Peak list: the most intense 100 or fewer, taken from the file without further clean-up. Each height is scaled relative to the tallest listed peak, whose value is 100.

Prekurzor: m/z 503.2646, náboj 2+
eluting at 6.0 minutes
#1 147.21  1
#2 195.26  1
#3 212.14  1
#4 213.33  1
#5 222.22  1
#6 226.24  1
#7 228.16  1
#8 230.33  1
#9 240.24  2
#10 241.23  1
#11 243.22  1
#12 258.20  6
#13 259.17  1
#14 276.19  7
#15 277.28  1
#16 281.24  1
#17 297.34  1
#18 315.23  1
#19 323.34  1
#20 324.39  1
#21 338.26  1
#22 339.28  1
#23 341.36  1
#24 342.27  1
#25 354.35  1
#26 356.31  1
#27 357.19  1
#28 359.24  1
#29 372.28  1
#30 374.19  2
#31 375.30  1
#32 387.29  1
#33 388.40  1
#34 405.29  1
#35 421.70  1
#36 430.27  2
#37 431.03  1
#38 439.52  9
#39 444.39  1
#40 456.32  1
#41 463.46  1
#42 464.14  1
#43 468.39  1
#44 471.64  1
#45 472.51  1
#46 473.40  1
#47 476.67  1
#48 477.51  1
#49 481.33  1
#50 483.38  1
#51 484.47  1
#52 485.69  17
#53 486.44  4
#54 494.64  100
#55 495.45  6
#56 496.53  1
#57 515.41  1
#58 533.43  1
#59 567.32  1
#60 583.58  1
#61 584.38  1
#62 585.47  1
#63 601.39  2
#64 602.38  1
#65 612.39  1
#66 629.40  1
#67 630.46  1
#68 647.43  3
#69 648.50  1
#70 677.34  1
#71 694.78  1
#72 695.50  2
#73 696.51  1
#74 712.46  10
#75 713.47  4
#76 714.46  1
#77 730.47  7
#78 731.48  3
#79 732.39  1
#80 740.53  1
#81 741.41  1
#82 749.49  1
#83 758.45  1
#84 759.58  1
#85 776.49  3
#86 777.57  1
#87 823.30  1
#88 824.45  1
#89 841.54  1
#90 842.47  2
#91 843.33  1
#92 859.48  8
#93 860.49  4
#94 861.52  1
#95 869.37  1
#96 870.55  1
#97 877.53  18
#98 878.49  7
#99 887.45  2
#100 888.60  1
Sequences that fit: {"KTENKEEK": 0.99}
PTMs: none; Share of listed intensity explained: 67%; Bonds covered: 5 of 7; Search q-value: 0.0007; Measured neutral mass: 1004.515 Da; Order not fixed by the main ion series: N4-E6
Peaks accounted for:
ion	m/z
prec-H2O++	494.64
y7+	877.53
b6-H2O+	712.46
y7++	439.52
b7+	859.48
b6+	730.47
y2+	276.19
y7+ isotope	878.49
y6+	776.49
b6+ isotope	731.48
y5+	647.43
y6+ isotope	777.57
y5+ isotope	648.50

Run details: Origin (species): Bacteroides thetaiotaomicron. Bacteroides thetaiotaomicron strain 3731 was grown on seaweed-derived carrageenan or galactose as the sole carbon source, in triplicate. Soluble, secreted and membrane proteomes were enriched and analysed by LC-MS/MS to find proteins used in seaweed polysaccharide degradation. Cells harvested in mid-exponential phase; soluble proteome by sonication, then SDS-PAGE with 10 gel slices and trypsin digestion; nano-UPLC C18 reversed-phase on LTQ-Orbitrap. The sample: strain: 3731. Enzymatic digestion was performed using trypsin. Precursors were fragmented using CID; instrument: LTQ Orbitrap Classic. Fragment m/z values are accurate only to about 0.5.